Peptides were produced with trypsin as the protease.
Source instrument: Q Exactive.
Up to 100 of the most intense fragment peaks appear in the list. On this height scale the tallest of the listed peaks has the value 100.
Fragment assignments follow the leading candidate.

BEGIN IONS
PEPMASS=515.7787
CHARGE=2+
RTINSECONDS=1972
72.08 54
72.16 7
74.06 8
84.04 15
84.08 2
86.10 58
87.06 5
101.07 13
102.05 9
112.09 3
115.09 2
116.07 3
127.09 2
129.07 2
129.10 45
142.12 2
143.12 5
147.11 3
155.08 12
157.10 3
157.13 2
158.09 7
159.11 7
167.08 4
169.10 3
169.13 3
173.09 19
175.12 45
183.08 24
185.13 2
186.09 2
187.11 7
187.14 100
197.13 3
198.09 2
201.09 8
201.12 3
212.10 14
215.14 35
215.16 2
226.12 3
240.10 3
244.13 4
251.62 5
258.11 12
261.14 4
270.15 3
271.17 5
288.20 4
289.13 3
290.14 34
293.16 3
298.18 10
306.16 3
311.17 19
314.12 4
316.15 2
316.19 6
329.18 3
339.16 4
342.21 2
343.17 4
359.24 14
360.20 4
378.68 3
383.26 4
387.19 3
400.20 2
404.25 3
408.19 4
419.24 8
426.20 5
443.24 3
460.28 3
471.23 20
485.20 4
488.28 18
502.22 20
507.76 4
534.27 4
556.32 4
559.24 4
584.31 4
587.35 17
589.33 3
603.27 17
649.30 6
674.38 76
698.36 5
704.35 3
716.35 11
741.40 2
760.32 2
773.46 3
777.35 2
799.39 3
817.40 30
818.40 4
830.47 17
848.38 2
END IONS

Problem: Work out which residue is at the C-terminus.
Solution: Arginine, symbol R.

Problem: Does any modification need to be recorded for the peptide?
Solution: Negative.

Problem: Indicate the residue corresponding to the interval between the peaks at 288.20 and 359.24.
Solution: Spacing 71.04 -> alanine (A), residue mass 71.04.

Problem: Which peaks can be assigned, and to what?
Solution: {"y1 +R": 175.12, "y2 +I": 288.20, "y3 +A": 359.24, "y4 +E": 488.28, "y5 +V": 587.35, "y6 +S": 674.38, "y7 +V": 773.46, "y8 +G": 830.47, "b2 +EA": 201.09, "b3 +G": 258.11, "y1-NH3": 158.09, "y2-NH3": 271.17, "y3-NH3": 342.21, "y6-NH3(2+)": 329.18, "b2-H2O": 183.08, "b3-H2O": 240.10, "b4-H2O": 339.16, "b5-H2O": 426.20, "a1": 102.05, "a2": 173.09, "GVS-H2O internal": 226.12, "GVS internal": 244.13, "SVE internal": 316.15, "SVEA internal": 387.19, "immonium V": 72.08, "immonium E-H2O": 84.04, "immonium L/I": 86.10, "immonium R-NH3": 112.09}

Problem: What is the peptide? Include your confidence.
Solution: EAGVSVEAIR, probability 99%